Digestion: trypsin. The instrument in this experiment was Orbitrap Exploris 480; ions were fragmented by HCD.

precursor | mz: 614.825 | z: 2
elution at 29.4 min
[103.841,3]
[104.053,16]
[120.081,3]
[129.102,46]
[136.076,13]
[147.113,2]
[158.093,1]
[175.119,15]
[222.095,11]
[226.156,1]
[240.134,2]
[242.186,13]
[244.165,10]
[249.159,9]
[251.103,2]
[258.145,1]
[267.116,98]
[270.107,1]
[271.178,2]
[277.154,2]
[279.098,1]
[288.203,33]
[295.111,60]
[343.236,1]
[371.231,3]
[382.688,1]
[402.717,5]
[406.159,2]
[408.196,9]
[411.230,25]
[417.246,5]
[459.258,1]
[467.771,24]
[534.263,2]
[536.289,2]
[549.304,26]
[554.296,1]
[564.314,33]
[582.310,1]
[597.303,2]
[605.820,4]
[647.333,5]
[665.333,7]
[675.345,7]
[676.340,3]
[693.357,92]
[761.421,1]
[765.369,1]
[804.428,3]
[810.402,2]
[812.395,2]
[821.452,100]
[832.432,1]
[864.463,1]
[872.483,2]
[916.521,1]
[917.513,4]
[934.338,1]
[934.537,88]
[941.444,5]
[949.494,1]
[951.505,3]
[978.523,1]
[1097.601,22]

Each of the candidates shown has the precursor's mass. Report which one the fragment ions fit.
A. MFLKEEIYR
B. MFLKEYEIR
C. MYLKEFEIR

Answer: C (MYLKEFEIR). How many b and y ions match? 3 for A, 7 for B and 17 for C.

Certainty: confident
Annotated peaks:
- y_1, 175.119
- y_2, 288.203
- y_3, 417.246
- y_4, 564.314
- y_5, 693.357
- y_6, 821.452
- y_6++, 411.230
- y_7, 934.537
- y_7++, 467.771
- y_8, 1097.601
- y_8++, 549.304
- b_2, 295.111
- b_3, 408.196
- b_4, 536.289
- b_5, 665.333
- b_6, 812.395
- b_7, 941.444
- y_1-NH3, 158.093
- y_2-NH3, 271.178
- y_5-H2O, 675.345
- y_6-NH3, 804.428
- y_6-NH3++, 402.717
- y_7-H2O, 916.521
- y_7-NH3, 917.513
- y_7-NH3++, 459.258
- a_2, 267.116
- p-H2O++, 605.820
- int(KE-H2O), 240.134
- int(LK), 242.186
- int(YL-CO), 249.159
- int(KE), 258.145
- int(YL), 277.154
- int(LKE), 371.231
- int(EFE), 406.159
- immonium M, 104.053
- immonium F, 120.081
- immonium Y, 136.076